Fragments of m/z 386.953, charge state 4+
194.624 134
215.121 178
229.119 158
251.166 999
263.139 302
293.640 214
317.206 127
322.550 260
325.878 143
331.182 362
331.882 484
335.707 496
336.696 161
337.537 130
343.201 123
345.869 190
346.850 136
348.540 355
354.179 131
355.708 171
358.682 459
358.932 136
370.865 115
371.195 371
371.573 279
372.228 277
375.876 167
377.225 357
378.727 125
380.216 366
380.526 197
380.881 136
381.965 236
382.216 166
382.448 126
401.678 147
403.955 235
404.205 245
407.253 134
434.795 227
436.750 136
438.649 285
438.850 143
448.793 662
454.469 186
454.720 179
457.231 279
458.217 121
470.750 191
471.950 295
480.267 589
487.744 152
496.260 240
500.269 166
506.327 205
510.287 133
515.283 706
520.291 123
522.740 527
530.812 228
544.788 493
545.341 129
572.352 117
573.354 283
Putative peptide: RYHESELEGRRL (0.99)
Modifications: none; Protein's organism: Chlamydomonas reinhardtii; Neutral mass: 1543.783 Da; Peptide ends: one end was not made by the enzyme; Stretches of unproven order: R1-H3, G9-L12
Interpreted peaks: b3 2+ = 229.12, y4 2+ = 251.17, b4 2+ = 293.64, y6 2+ = 372.23, parent-H2O 4+ = 382.45, b6 2+ = 401.68, y7 2+ = 436.75, b3 = 457.23, b7 2+ = 458.22, y8 2+ = 480.27, b8 2+ = 522.74, y9 2+ = 544.79

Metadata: Source species: Chlamydomonas reinhardtii. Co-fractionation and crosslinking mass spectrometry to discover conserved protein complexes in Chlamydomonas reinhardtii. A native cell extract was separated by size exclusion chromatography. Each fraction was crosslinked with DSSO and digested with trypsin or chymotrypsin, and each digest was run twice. Conditions of this sample: run type: fraction series; strain: UTEX 90; material: whole-cell native extract; treatment: DSSO crosslinking (0.5 mM, 1 hour); extract: size exclusion chromatography fraction of native extract; fraction: SEC fraction 16. Proteolysis was carried out with chymotrypsin. Peptides were fragmented with CID and the spectra were recorded on Orbitrap Fusion Lumos.